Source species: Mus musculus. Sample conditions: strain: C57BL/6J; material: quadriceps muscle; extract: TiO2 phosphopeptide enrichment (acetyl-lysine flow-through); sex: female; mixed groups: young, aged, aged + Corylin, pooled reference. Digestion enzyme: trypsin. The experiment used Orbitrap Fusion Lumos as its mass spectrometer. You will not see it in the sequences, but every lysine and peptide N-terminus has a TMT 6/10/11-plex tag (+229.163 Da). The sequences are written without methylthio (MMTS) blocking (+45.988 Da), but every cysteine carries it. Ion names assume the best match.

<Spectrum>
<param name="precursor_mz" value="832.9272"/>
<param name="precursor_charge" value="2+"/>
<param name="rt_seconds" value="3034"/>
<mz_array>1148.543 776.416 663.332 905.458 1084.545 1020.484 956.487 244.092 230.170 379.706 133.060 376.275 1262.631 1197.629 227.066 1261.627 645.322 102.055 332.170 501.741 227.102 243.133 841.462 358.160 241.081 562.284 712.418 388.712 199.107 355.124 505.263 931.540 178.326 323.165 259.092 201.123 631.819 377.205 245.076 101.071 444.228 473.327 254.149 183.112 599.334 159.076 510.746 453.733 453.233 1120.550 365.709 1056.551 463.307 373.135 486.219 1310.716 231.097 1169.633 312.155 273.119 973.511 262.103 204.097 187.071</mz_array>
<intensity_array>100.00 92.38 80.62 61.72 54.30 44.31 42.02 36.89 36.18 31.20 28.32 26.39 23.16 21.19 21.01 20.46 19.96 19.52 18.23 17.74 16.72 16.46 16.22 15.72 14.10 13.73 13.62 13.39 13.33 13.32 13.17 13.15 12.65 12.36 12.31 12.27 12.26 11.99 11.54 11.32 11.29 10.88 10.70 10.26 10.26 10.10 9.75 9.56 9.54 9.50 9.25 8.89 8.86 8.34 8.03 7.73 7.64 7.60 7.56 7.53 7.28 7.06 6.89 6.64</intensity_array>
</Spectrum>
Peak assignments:
y1 133.060
y2 204.097
b1 377.205
b2 505.263
b3 562.284
b4 663.332
b5 776.416
b6 905.458
b7 1020.484
b8 1148.543
b9 1261.627
y2-NH3 187.071
y3-H2O 273.119
b4-CH4SO 599.334
b4-H2O 645.322
b5-CH4SO 712.418
b6-CH4SO 841.462
b7-CH4SO 956.487
b8-CH4SO 1084.545
b9-CH4SO 1197.629
b10-CH4SO 1310.716
a8 1120.550
int. EDQ-H2O 355.124
int. LED 358.160
int. EDQ 373.135
int. LEDQ 486.219
Imm-Q 101.071
Imm-E 102.055
whole tag 230.170
b9 13C 1262.631
Candidates, best first:
* M[Oxidation]QGTLEDQIISAN, probability 0.99
PTMs: oxidation on M1 | Theoretical neutral mass: 1663.8290 Da | Bonds covered: 11 of 12 | Neutral mass: 1663.840 Da | Termini: one end was not made by the enzyme | Order not fixed by the main ion series: I10-S11